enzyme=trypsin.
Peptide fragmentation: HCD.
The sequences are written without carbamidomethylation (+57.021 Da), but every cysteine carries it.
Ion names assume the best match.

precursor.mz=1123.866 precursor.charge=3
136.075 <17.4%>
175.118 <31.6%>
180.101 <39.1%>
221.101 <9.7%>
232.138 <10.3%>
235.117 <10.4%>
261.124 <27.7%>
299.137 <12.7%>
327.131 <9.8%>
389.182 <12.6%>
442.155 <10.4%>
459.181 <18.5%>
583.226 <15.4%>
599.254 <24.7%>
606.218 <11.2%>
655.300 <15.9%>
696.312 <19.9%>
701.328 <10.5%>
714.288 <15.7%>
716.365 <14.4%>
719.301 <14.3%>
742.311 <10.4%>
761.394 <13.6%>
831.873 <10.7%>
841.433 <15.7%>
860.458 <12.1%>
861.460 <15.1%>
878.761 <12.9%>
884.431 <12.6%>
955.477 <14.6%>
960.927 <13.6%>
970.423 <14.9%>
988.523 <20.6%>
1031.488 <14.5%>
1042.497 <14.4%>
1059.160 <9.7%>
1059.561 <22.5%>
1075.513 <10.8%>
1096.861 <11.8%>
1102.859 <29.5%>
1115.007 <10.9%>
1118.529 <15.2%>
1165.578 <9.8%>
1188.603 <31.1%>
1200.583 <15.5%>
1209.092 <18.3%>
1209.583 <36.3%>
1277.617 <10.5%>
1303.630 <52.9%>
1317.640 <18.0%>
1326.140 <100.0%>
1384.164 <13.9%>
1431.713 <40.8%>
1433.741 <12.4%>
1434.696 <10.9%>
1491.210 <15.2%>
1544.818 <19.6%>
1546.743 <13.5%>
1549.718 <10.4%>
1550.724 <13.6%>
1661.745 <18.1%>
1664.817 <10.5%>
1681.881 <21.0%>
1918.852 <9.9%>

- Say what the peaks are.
  1326.140 (y22(2+)), 1303.630 (y11), 1431.713 (y12), 175.118 (y1), 1188.603 (y10), 261.124 (b2), 1059.561 (y9), 1681.881 (y14), 988.523 (y8), 1544.818 (y13), 459.181 (QNTD internal), 1209.092 (y20(2+)), 1317.640 (y22-NH3(2+)), 136.075 (immonium Y), 655.300 (b6-CH4SO), 841.433 (y14(2+)), 1200.583 (y20-NH3(2+)), 1491.210 (y25(2+)), 955.477 (y16(2+)), 716.365 (y12(2+)), 719.301 (b6), 761.394 (y6), 960.927 (b16-H2O(2+)), 1546.743 (y26-NH3(2+)), 389.182 (b3), 860.458 (y7), 1664.817 (y14-NH3), 1277.617 (y21(2+)), 235.117 (PH internal), 742.311 (PHSQEY internal), 1165.578 (y19(2+))

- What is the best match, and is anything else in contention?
  IM[Oxidation]QNTDPHSQEYVEHLKDEAQVCAIIER (very high)

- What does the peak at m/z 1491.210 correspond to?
  m/z 1491.210, ion y25(2+), the last 25 residues (NTDPHSQEYVEHLKDEAQVCAIIER), charge 2+.

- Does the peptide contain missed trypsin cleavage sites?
  Total missed: 1 (after K17).